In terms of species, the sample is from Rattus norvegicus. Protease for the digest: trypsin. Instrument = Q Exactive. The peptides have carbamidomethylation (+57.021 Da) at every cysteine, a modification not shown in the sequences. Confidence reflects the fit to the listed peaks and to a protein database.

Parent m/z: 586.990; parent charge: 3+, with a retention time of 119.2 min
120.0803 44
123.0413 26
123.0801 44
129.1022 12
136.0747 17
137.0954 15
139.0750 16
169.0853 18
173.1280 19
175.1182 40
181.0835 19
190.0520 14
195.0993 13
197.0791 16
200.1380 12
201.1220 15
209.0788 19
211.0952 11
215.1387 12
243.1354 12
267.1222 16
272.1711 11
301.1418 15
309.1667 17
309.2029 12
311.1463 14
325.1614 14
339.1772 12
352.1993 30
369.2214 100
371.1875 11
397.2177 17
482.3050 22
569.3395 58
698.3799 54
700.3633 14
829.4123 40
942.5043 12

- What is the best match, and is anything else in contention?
  LEQFVSILMESIPPR, 99%

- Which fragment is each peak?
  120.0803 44 imm F
123.0413 26 unknown
123.0801 44 unknown
129.1022 12 unknown
136.0747 17 unknown
137.0954 15 unknown
139.0750 16 unknown
169.0853 18 unknown
173.1280 19 int SI-CO
175.1182 40 y1
181.0835 19 unknown
190.0520 14 unknown
195.0993 13 unknown
197.0791 16 unknown
200.1380 12 unknown
201.1220 15 int SI
209.0788 19 unknown
211.0952 11 unknown
215.1387 12 a2
243.1354 12 b2
267.1222 16 unknown
272.1711 11 y2
301.1418 15 unknown
309.1667 17 unknown
309.2029 12 unknown
311.1463 14 unknown
325.1614 14 unknown
339.1772 12 unknown
352.1993 30 y3-NH3
369.2214 100 y3
371.1875 11 b3
397.2177 17 unknown
482.3050 22 y4
569.3395 58 y5
698.3799 54 y6
700.3633 14 unknown
829.4123 40 y7
942.5043 12 y8

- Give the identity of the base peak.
  m/z 369.2214 = y3; the last 3 residues (PPR), charge 1+.